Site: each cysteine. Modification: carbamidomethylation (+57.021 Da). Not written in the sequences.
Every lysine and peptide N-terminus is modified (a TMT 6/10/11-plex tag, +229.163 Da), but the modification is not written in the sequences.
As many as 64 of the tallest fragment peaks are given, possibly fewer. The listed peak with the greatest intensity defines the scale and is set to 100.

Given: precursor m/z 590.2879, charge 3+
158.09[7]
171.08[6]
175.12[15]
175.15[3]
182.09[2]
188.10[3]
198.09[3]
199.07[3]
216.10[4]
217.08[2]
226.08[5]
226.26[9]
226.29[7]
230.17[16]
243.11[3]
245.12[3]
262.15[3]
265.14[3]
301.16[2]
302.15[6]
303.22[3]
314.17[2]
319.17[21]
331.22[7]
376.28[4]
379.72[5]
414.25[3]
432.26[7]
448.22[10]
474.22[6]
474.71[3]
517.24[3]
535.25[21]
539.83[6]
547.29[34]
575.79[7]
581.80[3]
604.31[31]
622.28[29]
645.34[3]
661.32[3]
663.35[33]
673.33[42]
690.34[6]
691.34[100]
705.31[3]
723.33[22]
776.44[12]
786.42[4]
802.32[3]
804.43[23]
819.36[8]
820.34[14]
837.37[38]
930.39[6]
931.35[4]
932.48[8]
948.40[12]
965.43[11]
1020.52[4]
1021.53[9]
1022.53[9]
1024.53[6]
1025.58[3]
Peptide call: TTDGSLQNTSSEGSR
Confidence in the match: near certain
Mods: only the fixed ones | Chemical formula: C66[13C]4H118N21[15N]O31 | Mass error: -1.1 ppm | Intensity explained: 80% | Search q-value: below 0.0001 | Source protein: Isoform 1 of Fragile X messenger ribonucleoprotein 1 (FMR1, Q06787-2) | Protein's organism: Homo sapiens | Measured neutral mass: 1767.842 Da | Order not shown by the fragments: none
Fragment ions: 175.12 = y1, 262.15 = y2, 319.17 = y3, 448.22 = y4, 535.25 = y5, 622.28 = y6, 723.33 = y7, 837.37 = y8, 965.43 = y9, 331.22 = b1, 432.26 = b2, 547.29 = b3, 604.31 = b4, 691.34 = b5, 804.43 = b6, 158.09 = y1-NH3, 245.12 = y2-NH3, 301.16 = y3-H2O, 302.15 = y3-NH3, 216.10 = y4-NH3²⁺, 517.24 = y5-H2O, 705.31 = y7-H2O, 819.36 = y8-H2O, 820.34 = y8-NH3, 948.40 = y9-NH3, 474.22 = y9-H2O²⁺, 414.25 = b2-H2O, 673.33 = b5-H2O, 786.42 = b6-H2O, 303.22 = a1, 663.35 = a5, 776.44 = a6, 199.07 = internal-TD-H2O, 217.08 = internal-TD, 230.17 = tag ion

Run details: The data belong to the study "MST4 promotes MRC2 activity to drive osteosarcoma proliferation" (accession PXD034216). The biological source of the sample is Homo sapiens. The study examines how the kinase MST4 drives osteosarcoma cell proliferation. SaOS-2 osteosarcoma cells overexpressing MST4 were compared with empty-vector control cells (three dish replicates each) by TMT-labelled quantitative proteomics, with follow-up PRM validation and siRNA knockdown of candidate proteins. Sample details: strain: SaOS-2; material: osteosarcoma cells; tmt mix: MST4 overexpression and empty vector control, three replicates each. The protease here was trypsin. The instrument was Orbitrap Fusion, and the fragmentation method was HCD.